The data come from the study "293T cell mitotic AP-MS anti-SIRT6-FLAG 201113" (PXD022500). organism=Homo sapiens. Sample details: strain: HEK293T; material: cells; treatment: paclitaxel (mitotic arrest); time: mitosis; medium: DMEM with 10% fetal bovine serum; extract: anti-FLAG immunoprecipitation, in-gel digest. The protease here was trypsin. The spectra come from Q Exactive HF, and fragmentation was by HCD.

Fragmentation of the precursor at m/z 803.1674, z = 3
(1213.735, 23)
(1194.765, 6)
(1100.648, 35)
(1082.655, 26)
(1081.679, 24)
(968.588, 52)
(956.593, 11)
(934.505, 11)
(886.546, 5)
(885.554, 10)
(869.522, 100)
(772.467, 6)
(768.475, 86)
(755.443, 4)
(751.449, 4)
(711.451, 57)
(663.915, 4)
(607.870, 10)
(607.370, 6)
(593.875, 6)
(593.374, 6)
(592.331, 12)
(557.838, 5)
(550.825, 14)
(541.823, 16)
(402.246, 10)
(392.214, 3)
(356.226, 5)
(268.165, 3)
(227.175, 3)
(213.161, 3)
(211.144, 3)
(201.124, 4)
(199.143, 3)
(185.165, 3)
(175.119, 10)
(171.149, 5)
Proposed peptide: VVFLK(+57.02)QLASGLLLVTGPLVLNR (low, 45%) or (+57.02)-VVFLKQLASGLLLVTGPLVLNR (very low, 25%)
The site of the modification is ambiguous.
Identified fragments (first sequence):
(1213.735, 23) [b11]
(1194.765, 6) [y11]
(1100.648, 35) [b10]
(1082.655, 26) [unassigned]
(1081.679, 24) [y10]
(968.588, 52) [y9]
(956.593, 11) [b8]
(934.505, 11) [unassigned]
(886.546, 5) [unassigned]
(885.554, 10) [b7]
(869.522, 100) [y8]
(772.467, 6) [b6]
(768.475, 86) [y7]
(755.443, 4) [b6-NH3]
(751.449, 4) [y7-NH3]
(711.451, 57) [y6]
(663.915, 4) [b12 2+]
(607.870, 10) [unassigned]
(607.370, 6) [b11 2+]
(593.875, 6) [unassigned]
(593.374, 6) [unassigned]
(592.331, 12) [unassigned]
(557.838, 5) [unassigned]
(550.825, 14) [b10 2+]
(541.823, 16) [b10-H2O 2+]
(402.246, 10) [y3]
(392.214, 3) [unassigned]
(356.226, 5) [y6 2+]
(268.165, 3) [int(GPL)]
(227.175, 3) [int(LL)]
(213.161, 3) [int(LV)]
(211.144, 3) [int(PL)]
(201.124, 4) [int(VT)]
(199.143, 3) [b2]
(185.165, 3) [int(LV-CO)]
(175.119, 10) [y1]
(171.149, 5) [a2]